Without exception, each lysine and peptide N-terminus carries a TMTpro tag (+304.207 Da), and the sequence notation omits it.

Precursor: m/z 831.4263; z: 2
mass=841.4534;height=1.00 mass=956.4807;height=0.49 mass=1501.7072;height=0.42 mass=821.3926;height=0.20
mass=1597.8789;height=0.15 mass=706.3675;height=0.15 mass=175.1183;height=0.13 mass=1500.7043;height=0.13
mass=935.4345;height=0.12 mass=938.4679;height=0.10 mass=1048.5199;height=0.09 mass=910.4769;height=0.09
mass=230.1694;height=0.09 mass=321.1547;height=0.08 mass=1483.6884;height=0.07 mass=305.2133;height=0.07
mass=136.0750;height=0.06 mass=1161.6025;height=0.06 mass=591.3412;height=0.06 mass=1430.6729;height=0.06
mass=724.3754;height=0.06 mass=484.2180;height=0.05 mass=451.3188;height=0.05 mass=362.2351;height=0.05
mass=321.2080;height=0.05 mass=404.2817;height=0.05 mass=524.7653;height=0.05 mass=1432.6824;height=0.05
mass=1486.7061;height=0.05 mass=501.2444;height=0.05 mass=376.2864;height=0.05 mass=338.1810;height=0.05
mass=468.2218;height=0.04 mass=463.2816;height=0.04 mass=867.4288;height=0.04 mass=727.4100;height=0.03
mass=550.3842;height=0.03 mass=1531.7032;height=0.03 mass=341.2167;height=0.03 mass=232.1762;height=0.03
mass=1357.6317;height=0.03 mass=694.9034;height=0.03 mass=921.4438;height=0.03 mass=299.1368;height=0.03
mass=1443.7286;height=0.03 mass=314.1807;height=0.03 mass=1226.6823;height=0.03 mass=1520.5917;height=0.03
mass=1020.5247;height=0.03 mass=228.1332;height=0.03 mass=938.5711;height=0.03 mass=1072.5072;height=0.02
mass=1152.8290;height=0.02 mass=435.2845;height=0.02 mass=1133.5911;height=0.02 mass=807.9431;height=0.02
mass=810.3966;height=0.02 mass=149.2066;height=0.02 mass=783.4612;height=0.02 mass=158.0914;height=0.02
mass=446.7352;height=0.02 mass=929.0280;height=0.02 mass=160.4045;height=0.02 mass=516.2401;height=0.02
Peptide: GTQDN(deam)NLLYYR (prob. 99%)
Chemical formula: C67[13C]7H113N17[15N]2O24
Theoretical neutral mass: 1660.8381 Da
Error: -0.1 ppm
Matched intensity: 57%
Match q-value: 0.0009
Stretches of unproven order: none
Fragment annotation: 136.0750 = imm(Y), 158.0914 = y1-NH3, 175.1183 = y1, 228.1332 = NL internal, 305.2133 = cleaved tag, 321.1547 = y2-NH3, 338.1810 = y2, 341.2167 = NLL internal, 362.2351 = b1, 435.2845 = a2, 463.2816 = b2, 484.2180 = y3-NH3, 501.2444 = y3, 591.3412 = b3, 706.3675 = b4, 727.4100 = y5, 821.3926 = b5, 841.4534 = y6, 935.4345 = b6, 956.4807 = y7, 1020.5247 = a7, 1048.5199 = b7, 1161.6025 = b8

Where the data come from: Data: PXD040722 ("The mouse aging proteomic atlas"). The sample under study is from Mus musculus. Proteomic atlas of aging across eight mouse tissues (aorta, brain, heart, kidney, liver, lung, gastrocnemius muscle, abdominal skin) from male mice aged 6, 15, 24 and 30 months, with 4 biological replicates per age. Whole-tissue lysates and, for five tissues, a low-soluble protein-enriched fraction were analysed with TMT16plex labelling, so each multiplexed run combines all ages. Digestion of the proteins employed trypsin. Recorded on Orbitrap Fusion Lumos.